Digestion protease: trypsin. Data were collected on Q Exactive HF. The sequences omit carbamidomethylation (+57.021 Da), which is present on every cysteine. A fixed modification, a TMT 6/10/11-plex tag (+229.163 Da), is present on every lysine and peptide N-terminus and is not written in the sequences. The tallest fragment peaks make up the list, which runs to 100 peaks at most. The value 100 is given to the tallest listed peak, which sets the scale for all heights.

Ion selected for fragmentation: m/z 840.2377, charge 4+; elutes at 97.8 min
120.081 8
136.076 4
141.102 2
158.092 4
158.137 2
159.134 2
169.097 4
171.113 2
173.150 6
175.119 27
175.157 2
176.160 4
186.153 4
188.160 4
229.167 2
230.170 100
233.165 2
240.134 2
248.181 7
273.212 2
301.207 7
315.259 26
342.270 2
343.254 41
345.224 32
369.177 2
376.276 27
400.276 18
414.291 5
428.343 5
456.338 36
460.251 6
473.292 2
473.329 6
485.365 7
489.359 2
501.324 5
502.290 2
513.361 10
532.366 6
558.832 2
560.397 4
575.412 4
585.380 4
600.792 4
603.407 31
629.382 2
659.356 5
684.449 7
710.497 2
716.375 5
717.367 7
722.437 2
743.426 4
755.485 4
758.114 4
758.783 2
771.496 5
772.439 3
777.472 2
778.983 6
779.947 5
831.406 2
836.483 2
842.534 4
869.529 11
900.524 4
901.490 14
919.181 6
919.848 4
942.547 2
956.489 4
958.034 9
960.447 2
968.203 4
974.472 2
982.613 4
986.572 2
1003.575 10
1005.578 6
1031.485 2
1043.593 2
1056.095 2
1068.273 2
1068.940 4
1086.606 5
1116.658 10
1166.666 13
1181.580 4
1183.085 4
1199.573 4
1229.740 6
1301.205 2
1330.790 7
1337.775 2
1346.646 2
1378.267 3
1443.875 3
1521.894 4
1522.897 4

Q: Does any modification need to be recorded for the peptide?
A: No, there is none to report.

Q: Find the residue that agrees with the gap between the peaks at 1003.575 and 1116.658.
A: A difference of 113.083 is observed; it matches leucine or isoleucine (L/I), residue mass 113.084.

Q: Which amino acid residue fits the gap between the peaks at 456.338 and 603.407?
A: The residue matching the gap of 147.069 is phenylalanine (F), residue mass 147.068.

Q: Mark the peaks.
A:
  175.119 y1 +R
  345.224 y3 +AV
  460.251 y4 +D
  1003.575 y7 +GKE
  502.290 y7²⁺
  1116.658 y8 +I
  558.832 y8²⁺
  1229.740 y9 +I
  1330.790 y10 +T
  778.983 y12²⁺ +LI
  900.524 y14²⁺ +QD
  758.114 y16³⁺ +KD
  1378.267 y21²⁺
  919.181 y21³⁺
  968.203 y22³⁺ +F
  343.254 b1 +I
  456.338 b2 +I
  603.407 b3 +F
  771.496 b5 +PA
  842.534 b6 +A
  1086.606 b8 +ED
  722.437 b9²⁺ +K
  779.947 b10²⁺ +D
  901.490 b12²⁺ +QD
  958.034 b13²⁺ +L
  158.092 y1-NH3
  1005.578 b14-H2O²⁺
  1056.095 b15-H2O²⁺
  315.259 a1
  428.343 a2
  575.412 a3
  141.102 internal PA-CO
  169.097 internal PA
  171.113 internal IG
  240.134 internal PAA
  369.177 internal PAAE
  473.292 internal DK
  659.356 internal GKED
  716.375 internal DKDQ
  717.367 internal EDKD
  120.081 imm. F
  230.170 whole tag

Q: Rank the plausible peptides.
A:
1. IIFPAAEDKDQDLITIIGKEDAVR, probability 99%

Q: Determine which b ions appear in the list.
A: b1, b2, b3, b5, b6, b8, b9, b10, b12 and b13.

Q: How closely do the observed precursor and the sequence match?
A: The calculated m/z comes out at 840.2364, for an error of +1.6 ppm.

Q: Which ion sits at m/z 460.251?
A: Peak m/z 460.251 -> y4: the last 4 residues (DAVR), charge 1+.

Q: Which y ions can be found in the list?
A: y1, y3, y4, y7, y8, y9, y10, y12, y14, y16, y21 and y22.